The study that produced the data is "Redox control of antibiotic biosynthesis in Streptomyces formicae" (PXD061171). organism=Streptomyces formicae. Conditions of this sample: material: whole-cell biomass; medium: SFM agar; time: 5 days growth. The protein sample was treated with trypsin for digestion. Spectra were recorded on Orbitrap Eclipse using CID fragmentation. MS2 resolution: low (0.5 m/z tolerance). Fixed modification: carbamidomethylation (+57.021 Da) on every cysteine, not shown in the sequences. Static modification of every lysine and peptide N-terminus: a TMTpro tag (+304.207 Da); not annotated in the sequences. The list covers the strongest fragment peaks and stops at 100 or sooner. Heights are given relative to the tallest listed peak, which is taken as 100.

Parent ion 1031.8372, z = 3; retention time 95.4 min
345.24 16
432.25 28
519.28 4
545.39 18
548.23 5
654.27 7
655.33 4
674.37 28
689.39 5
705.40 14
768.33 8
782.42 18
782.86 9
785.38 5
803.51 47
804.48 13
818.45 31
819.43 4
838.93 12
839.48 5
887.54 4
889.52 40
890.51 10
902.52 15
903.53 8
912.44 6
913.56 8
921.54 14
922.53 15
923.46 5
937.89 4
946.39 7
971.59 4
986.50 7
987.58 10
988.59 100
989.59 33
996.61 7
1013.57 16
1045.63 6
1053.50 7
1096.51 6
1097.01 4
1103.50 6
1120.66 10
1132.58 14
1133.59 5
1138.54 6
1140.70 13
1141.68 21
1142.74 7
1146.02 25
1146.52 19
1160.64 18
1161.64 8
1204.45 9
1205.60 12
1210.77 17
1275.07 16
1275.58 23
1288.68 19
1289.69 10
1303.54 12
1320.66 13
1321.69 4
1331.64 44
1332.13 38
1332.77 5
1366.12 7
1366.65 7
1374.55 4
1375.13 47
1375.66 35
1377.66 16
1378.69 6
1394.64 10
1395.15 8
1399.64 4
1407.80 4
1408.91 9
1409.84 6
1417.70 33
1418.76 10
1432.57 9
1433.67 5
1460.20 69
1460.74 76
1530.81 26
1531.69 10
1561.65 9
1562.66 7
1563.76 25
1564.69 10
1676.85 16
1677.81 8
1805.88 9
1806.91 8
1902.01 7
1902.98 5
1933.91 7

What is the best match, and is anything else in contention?
  VDGELAVGCDGWLEQEEVEELSGIR: 99%

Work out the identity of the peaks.
y3 +GIR 345.24, y4 +S 432.25, y5 +L 545.39, y6 +E 674.37, y7 +E 803.51, y8 +V 902.52, y10 +EE 1160.64, y11 +Q 1288.68, y12 +E 1417.70, y13 +L 1530.81, y15(2+) +GW 887.54, y18(2+) +GCD 1053.50, y19(2+) +V 1103.50, y20(2+) +A 1138.54, b2 +VD 519.28, b4 +GE 705.40, b5 +L 818.45, b6 +A 889.52, b7 +V 988.59, b8 +G 1045.63, b9 +C 1205.60, b10 +D 1320.66, b11 +G 1377.66, b12 +W 1563.76, b12(2+) 782.42, b13 +L 1676.85, b13(2+) 838.93, b14 +E 1805.88, b15 +Q 1933.91, b17(2+) +EE 1096.51, b18(2+) +V 1146.02, b19(2+) +E 1210.77, b20(2+) +E 1275.58, b21(2+) +L 1331.64, b22(2+) +S 1375.13, b24(2+) +GI 1460.20, y7-H2O 785.38, y9-H2O 1013.57, b22-H2O(2+) 1366.12, b23-H2O(2+) 1394.64, y7+i 804.48, b5+i 819.43, b6+i 890.51, b7+i 989.59, y10+i 1161.64, y11+i 1289.69, b10+i 1321.69, b11+i 1378.69, y12+i 1418.76, y13+i 1531.69, b12+i 1564.69, b13+i 1677.81, b14+i 1806.91